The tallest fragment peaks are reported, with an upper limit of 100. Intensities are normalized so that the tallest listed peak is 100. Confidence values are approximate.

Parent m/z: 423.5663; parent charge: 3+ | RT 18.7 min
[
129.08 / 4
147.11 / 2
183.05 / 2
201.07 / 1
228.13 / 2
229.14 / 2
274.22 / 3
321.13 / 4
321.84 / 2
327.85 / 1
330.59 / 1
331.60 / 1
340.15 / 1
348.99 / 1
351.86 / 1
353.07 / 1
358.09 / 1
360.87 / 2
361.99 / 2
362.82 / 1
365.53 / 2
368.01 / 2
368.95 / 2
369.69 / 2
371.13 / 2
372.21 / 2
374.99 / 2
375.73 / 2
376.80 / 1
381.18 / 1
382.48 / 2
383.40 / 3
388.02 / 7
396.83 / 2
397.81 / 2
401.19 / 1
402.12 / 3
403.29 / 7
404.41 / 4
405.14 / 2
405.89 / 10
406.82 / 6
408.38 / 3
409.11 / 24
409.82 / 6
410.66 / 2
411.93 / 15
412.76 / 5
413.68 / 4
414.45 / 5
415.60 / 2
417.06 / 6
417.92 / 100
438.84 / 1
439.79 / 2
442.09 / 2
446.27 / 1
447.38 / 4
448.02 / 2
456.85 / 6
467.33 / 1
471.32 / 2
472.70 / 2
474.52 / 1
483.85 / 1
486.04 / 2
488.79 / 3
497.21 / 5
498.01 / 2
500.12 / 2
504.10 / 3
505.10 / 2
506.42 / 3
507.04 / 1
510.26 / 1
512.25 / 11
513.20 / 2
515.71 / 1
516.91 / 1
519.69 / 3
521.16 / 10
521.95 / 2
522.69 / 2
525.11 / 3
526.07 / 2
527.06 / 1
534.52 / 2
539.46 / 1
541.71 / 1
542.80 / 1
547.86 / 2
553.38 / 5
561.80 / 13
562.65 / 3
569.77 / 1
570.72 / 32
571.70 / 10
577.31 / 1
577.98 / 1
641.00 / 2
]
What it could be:
1. KVEGLTHEVEK (confidence 0.99)
Modifications: none; Chemical formula: C55H93N15O19; Monoisotopic mass: 1267.6772 Da; Measured neutral mass: 1267.677 Da
Matched peaks: prec-H2O^3 417.92 | y10^2 570.72 | b10^2 or y10-H2O^2 561.80 | y9-H2O^2 512.25 | y9^2 521.16 | y1 147.11

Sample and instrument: The peptides result from digestion with trypsin. Fragmentation method: CID. Fragment tolerance: 0.5 m/z.